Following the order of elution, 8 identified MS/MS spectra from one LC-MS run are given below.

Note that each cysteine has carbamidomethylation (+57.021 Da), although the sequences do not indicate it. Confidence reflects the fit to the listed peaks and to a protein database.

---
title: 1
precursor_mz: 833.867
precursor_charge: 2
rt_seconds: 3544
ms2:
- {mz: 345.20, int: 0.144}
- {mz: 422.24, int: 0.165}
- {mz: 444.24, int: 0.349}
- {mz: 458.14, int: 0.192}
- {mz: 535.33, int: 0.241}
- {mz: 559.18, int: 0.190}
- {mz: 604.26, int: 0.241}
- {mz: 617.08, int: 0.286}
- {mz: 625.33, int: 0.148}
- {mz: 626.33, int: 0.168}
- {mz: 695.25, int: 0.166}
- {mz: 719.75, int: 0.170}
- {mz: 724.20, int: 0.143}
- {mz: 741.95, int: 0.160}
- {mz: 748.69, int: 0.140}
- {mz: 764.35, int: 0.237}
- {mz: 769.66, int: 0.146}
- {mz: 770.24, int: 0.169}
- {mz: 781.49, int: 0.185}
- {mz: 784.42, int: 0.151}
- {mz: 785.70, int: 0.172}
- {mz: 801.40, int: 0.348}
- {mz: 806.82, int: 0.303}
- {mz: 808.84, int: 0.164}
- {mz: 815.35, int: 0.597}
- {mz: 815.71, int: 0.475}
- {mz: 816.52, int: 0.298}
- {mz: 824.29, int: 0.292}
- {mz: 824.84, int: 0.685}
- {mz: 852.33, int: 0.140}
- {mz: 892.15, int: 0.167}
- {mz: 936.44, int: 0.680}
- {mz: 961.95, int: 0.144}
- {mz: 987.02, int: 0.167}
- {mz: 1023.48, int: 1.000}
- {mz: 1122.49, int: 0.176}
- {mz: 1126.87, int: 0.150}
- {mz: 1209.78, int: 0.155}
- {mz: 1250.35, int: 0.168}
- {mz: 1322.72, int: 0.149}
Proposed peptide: LACLSVSGDCCPTAR
Estimated probability: 99%
Runners-up: none found
Fragment assignments: 444.24 y4 | 604.26 y5 | 764.35 y6 | 936.44 y8 | 1023.48 y9 | 1122.49 y10 | 1322.72 y12 | 741.95 y13^2 | 345.20 b3 | 458.14 b4 | 626.33 b6-H2O | 824.84 prec-H2O^2

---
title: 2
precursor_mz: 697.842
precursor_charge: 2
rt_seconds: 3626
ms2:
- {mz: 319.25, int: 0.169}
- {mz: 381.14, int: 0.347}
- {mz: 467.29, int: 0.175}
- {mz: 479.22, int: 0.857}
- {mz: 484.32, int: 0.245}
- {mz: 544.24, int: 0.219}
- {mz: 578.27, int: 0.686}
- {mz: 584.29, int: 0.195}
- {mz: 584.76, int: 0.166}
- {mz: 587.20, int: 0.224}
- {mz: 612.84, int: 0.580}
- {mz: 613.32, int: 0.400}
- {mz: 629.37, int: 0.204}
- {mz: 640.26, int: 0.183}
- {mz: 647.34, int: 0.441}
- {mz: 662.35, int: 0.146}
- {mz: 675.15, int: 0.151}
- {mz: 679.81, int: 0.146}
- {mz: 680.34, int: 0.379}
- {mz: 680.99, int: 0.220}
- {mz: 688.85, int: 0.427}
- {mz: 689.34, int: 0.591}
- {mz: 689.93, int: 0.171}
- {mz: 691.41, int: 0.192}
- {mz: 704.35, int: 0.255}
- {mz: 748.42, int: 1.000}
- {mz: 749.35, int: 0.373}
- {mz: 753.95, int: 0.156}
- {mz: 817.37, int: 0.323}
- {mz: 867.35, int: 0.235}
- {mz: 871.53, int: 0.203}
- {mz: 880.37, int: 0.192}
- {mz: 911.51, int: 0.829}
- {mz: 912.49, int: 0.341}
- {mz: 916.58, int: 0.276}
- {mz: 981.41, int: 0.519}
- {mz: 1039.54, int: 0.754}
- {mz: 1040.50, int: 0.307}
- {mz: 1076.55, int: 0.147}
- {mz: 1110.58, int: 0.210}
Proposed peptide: AVGQGAYGLVCSGR
Estimated probability: 99%
Runners-up: none found
Fragment assignments: 319.25 y3 | 479.22 y4 | 578.27 y5 | 691.41 y6 | 748.42 y7 | 911.51 y8 | 1039.54 y10 | 584.29 y11^2 | 612.84 y12^2 | 662.35 y13^2 | 484.32 b6 | 647.34 b7 | 704.35 b8 | 817.37 b9 | 916.58 b10 | 1076.55 b11 | 467.29 b6-NH3 | 629.37 b7-H2O | 689.34 prec-H2O^2 | 749.35 y7 13C | 912.49 y8 13C | 1040.50 y10 13C

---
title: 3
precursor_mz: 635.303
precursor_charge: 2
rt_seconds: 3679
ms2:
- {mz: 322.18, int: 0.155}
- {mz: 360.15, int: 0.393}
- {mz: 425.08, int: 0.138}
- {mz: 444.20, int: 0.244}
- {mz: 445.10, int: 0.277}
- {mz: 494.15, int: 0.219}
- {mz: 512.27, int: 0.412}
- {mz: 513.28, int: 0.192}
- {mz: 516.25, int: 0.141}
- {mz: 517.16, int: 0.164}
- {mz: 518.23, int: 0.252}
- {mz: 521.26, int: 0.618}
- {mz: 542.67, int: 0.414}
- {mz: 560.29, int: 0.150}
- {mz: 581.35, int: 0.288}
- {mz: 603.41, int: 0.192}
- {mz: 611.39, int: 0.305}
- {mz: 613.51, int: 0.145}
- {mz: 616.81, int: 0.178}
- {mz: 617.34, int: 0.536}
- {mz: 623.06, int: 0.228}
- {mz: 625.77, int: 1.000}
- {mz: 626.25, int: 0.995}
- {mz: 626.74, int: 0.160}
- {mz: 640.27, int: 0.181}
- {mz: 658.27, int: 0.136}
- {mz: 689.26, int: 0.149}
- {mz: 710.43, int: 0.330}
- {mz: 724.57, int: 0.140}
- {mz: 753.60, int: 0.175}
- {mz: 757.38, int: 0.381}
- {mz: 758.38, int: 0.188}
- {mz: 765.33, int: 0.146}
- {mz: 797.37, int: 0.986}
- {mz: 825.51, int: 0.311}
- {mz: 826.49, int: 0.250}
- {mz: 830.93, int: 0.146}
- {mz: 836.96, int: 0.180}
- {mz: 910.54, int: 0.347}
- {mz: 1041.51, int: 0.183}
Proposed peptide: IDMLSESTVM[Oxidation]K
Estimated probability: 99%
Runners-up: none found
Fragment assignments: 494.15 y4 | 581.35 y5 | 710.43 y6 | 797.37 y7 | 910.54 y8 | 1041.51 y9 | 521.26 y9^2 | 360.15 b3 | 560.29 b5 | 689.26 b6 | 626.25 prec-H2O^2

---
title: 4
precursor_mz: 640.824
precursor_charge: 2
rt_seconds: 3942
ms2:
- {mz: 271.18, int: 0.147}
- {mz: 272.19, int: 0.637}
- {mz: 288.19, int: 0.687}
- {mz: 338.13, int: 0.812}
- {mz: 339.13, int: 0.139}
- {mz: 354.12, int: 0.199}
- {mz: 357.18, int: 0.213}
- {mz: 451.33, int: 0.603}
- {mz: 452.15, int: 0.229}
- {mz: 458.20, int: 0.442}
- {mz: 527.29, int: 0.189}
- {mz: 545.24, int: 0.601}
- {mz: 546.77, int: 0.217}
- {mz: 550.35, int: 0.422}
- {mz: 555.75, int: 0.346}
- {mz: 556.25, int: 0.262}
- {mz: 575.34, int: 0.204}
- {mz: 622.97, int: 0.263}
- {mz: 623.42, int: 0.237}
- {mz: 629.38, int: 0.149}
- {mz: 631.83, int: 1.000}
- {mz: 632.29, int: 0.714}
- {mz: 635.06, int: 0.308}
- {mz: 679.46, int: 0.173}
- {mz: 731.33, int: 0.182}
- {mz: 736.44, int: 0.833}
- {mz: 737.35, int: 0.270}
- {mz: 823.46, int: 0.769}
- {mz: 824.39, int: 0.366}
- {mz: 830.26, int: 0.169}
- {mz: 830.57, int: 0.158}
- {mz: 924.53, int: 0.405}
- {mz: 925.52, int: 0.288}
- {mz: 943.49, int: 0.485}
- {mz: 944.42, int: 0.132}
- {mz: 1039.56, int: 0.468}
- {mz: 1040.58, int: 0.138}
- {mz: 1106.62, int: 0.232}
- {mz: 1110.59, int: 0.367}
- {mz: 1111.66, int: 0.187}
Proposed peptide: GIADTSGEVLYR
Estimated probability: 99%
Runners-up: none found
Fragment assignments: 338.13 y2 | 451.33 y3 | 550.35 y4 | 679.46 y5 | 736.44 y6 | 823.46 y7 | 924.53 y8 | 1039.56 y9 | 1110.59 y10 | 555.75 y10^2 | 357.18 b4 | 458.20 b5 | 545.24 b6 | 731.33 b8 | 943.49 b10 | 1106.62 b11 | 546.77 y10-H2O^2 | 527.29 b6-H2O | 631.83 prec-H2O^2 | 452.15 y3 13C | 737.35 y6 13C | 824.39 y7 13C | 944.42 b10 13C | 1040.58 y9 13C | 1111.66 y10 13C

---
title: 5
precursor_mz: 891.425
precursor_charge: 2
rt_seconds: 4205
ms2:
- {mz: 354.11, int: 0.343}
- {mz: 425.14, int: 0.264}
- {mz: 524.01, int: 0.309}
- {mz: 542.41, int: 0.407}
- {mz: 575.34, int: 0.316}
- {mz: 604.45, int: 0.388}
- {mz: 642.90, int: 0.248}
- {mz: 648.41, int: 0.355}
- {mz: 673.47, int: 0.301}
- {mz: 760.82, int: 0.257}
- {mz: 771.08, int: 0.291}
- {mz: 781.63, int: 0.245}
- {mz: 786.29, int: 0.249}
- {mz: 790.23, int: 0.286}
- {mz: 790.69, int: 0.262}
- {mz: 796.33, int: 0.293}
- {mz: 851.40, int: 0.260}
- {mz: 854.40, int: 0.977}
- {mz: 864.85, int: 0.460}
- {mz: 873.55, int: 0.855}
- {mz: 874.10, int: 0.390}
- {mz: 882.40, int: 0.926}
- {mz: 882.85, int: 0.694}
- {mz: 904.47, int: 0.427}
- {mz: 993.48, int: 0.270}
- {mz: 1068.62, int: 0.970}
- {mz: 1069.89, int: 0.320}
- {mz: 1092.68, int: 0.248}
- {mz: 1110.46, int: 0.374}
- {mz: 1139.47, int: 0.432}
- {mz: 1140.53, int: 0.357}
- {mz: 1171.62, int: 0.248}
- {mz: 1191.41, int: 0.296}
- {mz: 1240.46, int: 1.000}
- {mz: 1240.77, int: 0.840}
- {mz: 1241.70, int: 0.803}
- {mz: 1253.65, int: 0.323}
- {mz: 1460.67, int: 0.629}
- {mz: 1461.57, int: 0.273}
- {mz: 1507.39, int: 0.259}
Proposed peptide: ENQAVTATINTYAEEK
Estimated probability: 90%
Runners-up: none found
Fragment assignments: 854.40 y7 | 1068.62 y9 | 1139.47 y10 | 1240.46 y11 | 542.41 b5 | 354.11 b3-H2O | 425.14 b4-H2O | 882.40 prec-H2O^2 | 1140.53 y10 13C

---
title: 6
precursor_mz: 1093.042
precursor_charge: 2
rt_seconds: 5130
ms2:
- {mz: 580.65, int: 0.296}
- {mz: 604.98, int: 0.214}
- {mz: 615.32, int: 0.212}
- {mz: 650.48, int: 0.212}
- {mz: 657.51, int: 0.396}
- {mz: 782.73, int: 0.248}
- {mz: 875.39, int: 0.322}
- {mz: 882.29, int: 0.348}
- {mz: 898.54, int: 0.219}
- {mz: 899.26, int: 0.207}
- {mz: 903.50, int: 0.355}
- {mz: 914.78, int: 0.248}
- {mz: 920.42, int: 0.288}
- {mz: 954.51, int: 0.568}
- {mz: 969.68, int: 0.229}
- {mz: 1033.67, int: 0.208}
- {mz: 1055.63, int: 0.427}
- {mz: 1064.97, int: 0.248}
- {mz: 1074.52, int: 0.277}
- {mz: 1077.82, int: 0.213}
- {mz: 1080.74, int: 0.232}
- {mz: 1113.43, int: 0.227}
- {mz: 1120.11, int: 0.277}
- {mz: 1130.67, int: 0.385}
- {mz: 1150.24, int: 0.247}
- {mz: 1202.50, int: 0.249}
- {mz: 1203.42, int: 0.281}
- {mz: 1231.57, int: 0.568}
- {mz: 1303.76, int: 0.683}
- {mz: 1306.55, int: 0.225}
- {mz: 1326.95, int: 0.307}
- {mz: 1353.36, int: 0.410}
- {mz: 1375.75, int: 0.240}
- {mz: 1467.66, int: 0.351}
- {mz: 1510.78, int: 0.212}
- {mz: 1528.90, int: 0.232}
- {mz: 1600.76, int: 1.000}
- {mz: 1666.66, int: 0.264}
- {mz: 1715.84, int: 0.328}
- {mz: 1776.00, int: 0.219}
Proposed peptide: AAAQQDPEATFTPTVNPLSAR
Estimated probability: 90%
Runners-up: none found
Fragment assignments: 657.51 y6 | 954.51 y9 | 1055.63 y10 | 1202.50 y11 | 1303.76 y12 | 1600.76 y15 | 1715.84 y16 | 882.29 b9 | 1130.67 b11 | 1231.57 b12 | 1528.90 b15 | 1113.43 b11-NH3 | 1510.78 b15-H2O

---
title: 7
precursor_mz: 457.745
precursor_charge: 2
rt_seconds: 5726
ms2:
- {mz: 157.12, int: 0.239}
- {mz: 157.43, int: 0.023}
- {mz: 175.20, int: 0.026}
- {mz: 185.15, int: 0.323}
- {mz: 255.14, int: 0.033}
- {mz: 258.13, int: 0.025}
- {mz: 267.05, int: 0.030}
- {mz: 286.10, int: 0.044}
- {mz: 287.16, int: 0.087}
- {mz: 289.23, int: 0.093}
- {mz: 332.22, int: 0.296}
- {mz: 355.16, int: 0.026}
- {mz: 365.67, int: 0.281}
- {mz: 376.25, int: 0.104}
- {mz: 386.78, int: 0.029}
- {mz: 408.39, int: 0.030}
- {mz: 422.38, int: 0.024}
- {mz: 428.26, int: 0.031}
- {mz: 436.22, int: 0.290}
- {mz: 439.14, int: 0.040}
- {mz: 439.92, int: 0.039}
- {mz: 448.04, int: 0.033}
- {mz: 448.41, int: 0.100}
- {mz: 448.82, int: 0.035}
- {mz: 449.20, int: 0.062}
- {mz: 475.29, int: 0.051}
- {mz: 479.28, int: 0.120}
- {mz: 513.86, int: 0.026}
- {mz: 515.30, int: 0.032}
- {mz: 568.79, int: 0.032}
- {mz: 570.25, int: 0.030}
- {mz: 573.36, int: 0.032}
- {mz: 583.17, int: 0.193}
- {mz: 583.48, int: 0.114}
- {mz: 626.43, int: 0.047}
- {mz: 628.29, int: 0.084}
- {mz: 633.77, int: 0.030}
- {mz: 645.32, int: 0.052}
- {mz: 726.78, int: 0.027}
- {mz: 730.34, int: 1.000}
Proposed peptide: ALFFFNR
Estimated probability: 99%
Runners-up: none found
Fragment assignments: 175.20 y1 | 289.23 y2 | 436.22 y3 | 583.17 y4 | 730.34 y5 | 365.67 y5^2 | 422.38 y6^2 | 185.15 b2 | 332.22 b3 | 479.28 b4 | 626.43 b5 | 157.12 a2 or y1-H2O | 448.82 prec-H2O^2

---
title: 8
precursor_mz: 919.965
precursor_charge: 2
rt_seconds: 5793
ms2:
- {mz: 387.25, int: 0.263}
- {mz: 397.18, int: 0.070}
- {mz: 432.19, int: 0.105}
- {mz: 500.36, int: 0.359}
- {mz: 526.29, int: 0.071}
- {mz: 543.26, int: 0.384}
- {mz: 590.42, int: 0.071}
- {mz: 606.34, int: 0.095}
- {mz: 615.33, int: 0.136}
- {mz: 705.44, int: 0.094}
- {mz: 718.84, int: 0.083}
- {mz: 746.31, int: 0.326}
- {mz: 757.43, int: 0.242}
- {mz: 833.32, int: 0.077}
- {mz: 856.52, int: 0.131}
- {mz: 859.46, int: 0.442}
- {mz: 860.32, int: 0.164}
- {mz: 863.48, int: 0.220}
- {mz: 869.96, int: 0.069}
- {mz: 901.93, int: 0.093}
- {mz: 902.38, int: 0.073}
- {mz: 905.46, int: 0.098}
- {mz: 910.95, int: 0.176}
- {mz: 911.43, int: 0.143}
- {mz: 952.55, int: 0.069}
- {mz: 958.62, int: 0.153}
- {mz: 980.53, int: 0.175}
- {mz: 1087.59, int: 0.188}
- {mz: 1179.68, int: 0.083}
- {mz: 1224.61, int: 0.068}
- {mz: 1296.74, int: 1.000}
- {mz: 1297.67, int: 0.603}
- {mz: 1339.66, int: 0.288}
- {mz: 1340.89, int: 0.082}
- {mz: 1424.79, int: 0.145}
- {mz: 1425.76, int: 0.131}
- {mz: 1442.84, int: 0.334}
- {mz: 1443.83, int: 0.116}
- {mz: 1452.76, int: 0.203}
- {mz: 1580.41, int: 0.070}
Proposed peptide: TPSEQPQLVLMDIPDR
Estimated probability: 99%
Runners-up: none found
Fragment assignments: 387.25 y3 | 500.36 y4 | 615.33 y5 | 746.31 y6 | 859.46 y7 | 958.62 y8 | 1296.74 y11 | 1424.79 y12 | 543.26 b5 | 980.53 b9 | 1224.61 b11 | 1339.66 b12 | 1452.76 b13 | 397.18 b4-H2O | 526.29 b5-NH3 | 863.48 b8-H2O | 952.55 a9 | 910.95 prec-H2O^2 | 860.32 y7 13C | 1297.67 y11 13C | 1425.76 y12 13C

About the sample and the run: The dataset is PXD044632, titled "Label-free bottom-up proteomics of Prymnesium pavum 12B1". In terms of species, the sample is from Prymnesium parvum. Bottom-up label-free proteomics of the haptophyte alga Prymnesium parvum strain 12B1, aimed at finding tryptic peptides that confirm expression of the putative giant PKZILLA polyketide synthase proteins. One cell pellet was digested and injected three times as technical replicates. Peptides were produced with trypsin as the protease. Tandem mass spectra were obtained on Orbitrap Fusion by means of CID fragmentation. Expect fragment mass errors of up to 0.5 m/z.